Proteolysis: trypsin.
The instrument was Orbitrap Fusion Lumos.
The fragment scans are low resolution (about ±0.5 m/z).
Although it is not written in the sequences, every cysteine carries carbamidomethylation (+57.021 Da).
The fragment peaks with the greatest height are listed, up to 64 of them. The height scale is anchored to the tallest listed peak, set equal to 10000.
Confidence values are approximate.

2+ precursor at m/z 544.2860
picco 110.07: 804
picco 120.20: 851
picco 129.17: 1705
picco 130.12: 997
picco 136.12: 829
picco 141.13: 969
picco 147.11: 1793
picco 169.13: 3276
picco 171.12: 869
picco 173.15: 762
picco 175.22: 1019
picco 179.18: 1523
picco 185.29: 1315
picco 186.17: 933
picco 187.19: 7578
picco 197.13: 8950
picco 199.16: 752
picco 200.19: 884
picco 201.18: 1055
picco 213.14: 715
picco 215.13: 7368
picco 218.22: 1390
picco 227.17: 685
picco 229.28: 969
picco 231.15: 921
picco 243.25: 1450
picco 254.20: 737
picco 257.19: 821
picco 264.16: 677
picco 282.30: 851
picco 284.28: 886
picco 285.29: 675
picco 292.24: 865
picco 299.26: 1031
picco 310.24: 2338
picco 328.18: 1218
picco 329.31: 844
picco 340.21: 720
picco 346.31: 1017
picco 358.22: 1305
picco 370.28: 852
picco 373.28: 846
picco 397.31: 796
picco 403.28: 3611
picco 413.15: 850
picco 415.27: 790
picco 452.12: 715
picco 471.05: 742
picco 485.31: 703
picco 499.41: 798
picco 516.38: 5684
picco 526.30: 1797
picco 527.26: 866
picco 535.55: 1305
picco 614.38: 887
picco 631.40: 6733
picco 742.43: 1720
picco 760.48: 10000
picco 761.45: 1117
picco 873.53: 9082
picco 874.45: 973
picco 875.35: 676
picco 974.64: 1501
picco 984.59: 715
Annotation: y1 (175.22), a2 (187.19), b2-H2O (197.13), b2 (215.13), b3-H2O (310.24), b3 (328.18), a4 (415.27), y4-NH3 (499.41), y4 (516.38), prec-H2O++ (535.55), y6-H2O (742.43), y6 (760.48), y6 iso1 (761.45), y7 (873.53), y7 iso1 (874.45), y8 (974.64)
Proposed peptide: (+26)-STLDEVIER (toss-up); or (+26)-STLEDVIER (long shot)